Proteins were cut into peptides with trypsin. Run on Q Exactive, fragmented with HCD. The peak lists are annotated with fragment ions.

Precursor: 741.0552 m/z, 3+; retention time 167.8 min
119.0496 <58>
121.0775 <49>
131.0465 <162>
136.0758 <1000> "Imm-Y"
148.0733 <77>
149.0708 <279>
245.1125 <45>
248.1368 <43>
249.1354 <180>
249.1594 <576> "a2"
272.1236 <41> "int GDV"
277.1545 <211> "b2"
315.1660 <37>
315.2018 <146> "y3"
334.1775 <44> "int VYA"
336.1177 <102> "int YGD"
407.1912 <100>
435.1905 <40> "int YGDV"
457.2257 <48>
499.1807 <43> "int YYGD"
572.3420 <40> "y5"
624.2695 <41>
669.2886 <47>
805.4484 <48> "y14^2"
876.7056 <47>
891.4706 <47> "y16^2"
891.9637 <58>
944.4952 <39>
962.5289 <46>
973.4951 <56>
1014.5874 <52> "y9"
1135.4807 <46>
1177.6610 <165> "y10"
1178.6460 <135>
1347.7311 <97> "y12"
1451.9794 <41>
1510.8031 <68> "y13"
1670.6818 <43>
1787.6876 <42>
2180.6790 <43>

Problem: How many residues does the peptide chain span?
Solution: 19 residues long.

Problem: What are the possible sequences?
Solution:
1. LYYGDVYAVYTDILKEPAK	confident, 99%